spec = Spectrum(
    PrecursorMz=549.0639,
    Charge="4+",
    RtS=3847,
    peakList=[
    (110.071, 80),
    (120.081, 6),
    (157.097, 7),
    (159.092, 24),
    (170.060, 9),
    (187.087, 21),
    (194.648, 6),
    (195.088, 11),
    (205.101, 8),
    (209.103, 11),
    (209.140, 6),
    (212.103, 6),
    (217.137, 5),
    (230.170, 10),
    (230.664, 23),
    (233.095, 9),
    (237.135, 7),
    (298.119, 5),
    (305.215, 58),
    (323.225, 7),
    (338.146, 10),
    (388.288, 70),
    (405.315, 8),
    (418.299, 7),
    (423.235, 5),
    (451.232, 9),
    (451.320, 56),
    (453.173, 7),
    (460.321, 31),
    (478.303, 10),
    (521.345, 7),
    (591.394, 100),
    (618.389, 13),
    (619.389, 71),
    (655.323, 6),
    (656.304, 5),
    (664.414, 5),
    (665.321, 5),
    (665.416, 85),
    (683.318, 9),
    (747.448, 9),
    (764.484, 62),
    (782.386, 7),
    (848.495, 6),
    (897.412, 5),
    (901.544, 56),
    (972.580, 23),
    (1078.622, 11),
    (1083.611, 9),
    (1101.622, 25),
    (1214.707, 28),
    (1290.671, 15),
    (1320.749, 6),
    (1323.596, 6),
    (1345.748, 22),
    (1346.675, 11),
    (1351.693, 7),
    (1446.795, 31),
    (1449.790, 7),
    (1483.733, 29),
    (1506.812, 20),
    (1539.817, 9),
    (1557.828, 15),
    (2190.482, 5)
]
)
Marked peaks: 451.320 y1; 665.416 y3; 764.484 y4; 901.544 y5; 972.580 y6; 1101.622 y7; 1214.707 y8; 1345.748 y9; 1446.795 y10; 619.389 b2; 747.448 b3; 848.495 b4; 1083.611 y7-H2O; 1557.828 y11-NH3; 405.315 a1; 591.394 a2; 205.101 int(TM-CO); 209.103 int(AH); 209.140 int(HV-CO); 233.095 int(TM); 237.135 int(HV); 338.146 int(EAH); 451.232 int(IEAH); 110.071 imm H; 159.092 imm W; 305.215 tag ion
Assignment: K[TMTpro]WQTMIEAHVDVK[TMTpro]
Reliability: 60%
Lower-ranked matches: [TMTpro]-KWQTMIEAHVDVK[TMTpro] (35%)
The peaks do not settle the modification site.

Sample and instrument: Organism of origin: Rattus norvegicus. Experimental condition: material: hippocampus; time: young adult (8 weeks old at start); tmt mix: ethanol gavage and water gavage rats; fraction: 5. Protease for the digest: trypsin. These spectra were measured on Q Exactive HF.